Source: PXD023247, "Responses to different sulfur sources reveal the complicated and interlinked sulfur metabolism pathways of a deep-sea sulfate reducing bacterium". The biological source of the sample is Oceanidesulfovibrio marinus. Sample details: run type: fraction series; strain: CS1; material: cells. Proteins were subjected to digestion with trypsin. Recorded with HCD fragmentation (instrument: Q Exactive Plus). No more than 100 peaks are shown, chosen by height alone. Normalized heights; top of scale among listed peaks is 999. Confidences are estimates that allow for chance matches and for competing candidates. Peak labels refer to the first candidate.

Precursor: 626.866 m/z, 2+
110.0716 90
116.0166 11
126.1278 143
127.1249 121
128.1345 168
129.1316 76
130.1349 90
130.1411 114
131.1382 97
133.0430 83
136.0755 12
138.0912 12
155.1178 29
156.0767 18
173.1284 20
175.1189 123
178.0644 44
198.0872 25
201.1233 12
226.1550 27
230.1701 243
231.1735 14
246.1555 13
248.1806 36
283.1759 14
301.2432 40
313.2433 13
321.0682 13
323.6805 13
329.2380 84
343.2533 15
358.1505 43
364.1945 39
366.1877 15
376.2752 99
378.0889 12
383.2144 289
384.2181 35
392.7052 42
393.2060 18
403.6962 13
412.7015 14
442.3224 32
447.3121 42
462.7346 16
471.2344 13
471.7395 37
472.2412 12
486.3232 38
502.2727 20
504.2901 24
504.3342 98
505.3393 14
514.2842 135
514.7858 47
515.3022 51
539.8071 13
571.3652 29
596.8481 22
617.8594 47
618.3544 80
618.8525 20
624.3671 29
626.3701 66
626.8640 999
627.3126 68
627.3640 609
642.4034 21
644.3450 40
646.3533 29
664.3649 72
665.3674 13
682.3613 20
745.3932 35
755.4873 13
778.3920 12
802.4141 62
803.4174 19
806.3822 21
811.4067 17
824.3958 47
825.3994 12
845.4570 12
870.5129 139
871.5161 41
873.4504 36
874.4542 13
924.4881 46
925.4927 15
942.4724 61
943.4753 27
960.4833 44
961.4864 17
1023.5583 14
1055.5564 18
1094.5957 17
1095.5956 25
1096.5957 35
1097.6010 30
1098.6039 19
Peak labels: 175.1189 -> y1 +R | 246.1555 -> y2 +A | 383.2144 -> y3 +H | 682.3613 -> y6 +ALN[+0.9840] | 811.4067 -> y7 +E | 924.4881 -> y8 +I | 329.2380 -> b1 +[+229.1629]-V | 442.3224 -> b2 +I | 571.3652 -> b3 +E | 642.4034 -> b4 +A | 755.4873 -> b5 +L | 870.5129 -> b6 +N[+0.9840] | 504.2901 -> b7²⁺ +H | 539.8071 -> b8²⁺ +A | 366.1877 -> y3-NH3 | 301.2432 -> a1 | 617.8594 -> p-H2O²⁺ | 618.3544 -> p-NH3²⁺ | 626.8640 -> p²⁺ | 110.0716 -> immonium H | 230.1701 -> tag ion | 126.1278 -> reporter ion | 127.1249 -> reporter ion | 128.1345 -> reporter ion | 129.1316 -> reporter ion | 130.1349 -> reporter ion | 130.1411 -> reporter ion | 131.1382 -> reporter ion | 231.1735 -> tag ion iso1 | 384.2181 -> y3 iso1 | 618.8525 -> p-NH3²⁺ iso1 | 627.3640 -> p²⁺ iso1 | 871.5161 -> b6 iso1 | 925.4927 -> y8 iso1
Peptide: [+229.1629]-VIEALN[+0.9840]HAR
Certainty: 99%
Next best: none in contention
Molecular formula: C52[13C]4H94N15[15N]O16
Calculated monoisotopic mass: 1251.7138 Da
Intensity explained: 65%
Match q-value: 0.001
Taxon: Oceanidesulfovibrio marinus
Measured neutral mass: 1251.717 Da